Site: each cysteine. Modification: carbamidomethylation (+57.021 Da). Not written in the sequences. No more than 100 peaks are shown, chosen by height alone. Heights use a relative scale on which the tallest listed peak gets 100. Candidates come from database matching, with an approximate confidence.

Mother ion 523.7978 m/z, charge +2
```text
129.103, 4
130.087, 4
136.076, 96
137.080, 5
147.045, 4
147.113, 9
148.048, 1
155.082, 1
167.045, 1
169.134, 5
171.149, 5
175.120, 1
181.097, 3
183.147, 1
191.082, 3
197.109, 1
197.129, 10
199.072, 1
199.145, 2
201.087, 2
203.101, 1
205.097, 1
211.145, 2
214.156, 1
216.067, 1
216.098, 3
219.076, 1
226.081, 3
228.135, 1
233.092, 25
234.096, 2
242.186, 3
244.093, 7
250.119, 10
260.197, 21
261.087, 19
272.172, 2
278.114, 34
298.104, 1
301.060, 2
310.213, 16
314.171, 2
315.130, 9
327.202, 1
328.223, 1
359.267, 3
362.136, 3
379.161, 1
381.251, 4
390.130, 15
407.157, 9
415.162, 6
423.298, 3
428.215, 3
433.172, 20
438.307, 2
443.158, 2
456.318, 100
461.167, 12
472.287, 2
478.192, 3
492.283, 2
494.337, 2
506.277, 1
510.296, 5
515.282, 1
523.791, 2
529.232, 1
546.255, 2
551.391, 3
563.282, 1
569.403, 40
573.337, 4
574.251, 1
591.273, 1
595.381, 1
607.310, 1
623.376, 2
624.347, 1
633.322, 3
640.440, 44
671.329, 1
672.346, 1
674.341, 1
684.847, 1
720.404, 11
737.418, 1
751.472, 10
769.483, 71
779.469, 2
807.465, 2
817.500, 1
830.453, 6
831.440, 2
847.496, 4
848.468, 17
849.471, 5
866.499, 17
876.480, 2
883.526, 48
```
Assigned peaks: 129.10 is y1-H2O | 130.09 is y1-NH3 | 136.08 is imm Y | 137.08 is imm Y M+1 | 147.11 is y1 | 169.13 is internal-PV-CO | 183.15 is internal-LP-CO | 197.13 is internal-PV | 201.09 is internal-EA | 211.15 is internal-LP | 216.10 is internal-NE-CO | 226.08 is internal-NE-H2O | 242.19 is y2-H2O | 244.09 is internal-NE | 250.12 is a2 | 260.20 is y2 | 261.09 is b2-NH3 | 278.11 is b2 | 310.21 is internal-LPV | 314.17 is internal-EAL | 315.13 is internal-NEA | 359.27 is y3 | 379.16 is a3 | 381.25 is internal-ALPV | 390.13 is b3-NH3 | 407.16 is b3 | 423.30 is internal-LPVL | 428.22 is internal-NEAL | 438.31 is y4-H2O | 456.32 is y4 | 461.17 is b4-NH3 | 478.19 is b4 | 515.28 is p-NH3^2 | 563.28 is a5 | 569.40 is y5 | 574.25 is b5-NH3 | 591.27 is b5 | 640.44 is y6 | 751.47 is y7-H2O | 769.48 is y7 | 866.50 is y8-NH3 | 883.53 is y8
Proposed sequence: YNEALPVLK
Match probability: 99%
PTMs: none
Chemical formula: C49H79N11O14
Error: +0.2 ppm
Explained intensity: 79%
Bonds covered: 8 of 8
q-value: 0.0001
Observed mass: 1045.581 Da

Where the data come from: The study's record names Spodoptera frugiperda and Trichoplusia ni. The proteins underwent trypsin digestion. The peak lists were processed by MaxQuant, which moves fragments of known charge to their 1+ m/z.